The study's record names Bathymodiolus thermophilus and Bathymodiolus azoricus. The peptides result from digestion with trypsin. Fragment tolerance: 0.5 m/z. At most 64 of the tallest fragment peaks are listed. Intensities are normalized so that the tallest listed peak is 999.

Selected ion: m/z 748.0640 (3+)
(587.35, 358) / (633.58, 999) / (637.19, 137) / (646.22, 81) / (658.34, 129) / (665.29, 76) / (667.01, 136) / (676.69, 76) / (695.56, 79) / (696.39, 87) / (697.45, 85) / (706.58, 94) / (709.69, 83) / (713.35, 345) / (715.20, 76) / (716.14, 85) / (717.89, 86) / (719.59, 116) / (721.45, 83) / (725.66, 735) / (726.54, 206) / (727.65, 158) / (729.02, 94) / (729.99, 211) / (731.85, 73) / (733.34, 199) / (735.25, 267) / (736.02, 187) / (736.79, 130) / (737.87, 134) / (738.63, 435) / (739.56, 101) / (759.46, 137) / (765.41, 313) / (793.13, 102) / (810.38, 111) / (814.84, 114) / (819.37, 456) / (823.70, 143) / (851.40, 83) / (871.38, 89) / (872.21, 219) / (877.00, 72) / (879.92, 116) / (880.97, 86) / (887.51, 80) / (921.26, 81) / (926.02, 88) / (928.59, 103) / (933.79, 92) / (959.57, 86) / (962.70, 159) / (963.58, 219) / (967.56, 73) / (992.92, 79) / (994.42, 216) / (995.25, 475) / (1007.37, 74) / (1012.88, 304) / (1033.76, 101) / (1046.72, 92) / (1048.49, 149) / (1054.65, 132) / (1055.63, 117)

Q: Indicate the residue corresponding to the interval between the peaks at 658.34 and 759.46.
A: The match is threonine (T): gap 101.12, residue mass 101.05.

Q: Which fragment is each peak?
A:
* 587.35 = y6+
* 658.34 = y7+
* 759.46 = y8+
* 959.57 = y10+
* 765.41 = y16++
* 814.84 = y17++
* 872.21 = y18++
* 928.59 = y19++
* 992.92 = y20++
* 713.35 = b6+
* 810.38 = b7+
* 793.13 = b15++
* 963.58 = b19++
* 1012.88 = b20++
* 1048.49 = b21++
* 633.58 = b12-H2O++
* 819.37 = b16-H2O++

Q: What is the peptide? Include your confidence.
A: AWEINVPATDSVSITAGNVVAK 0.99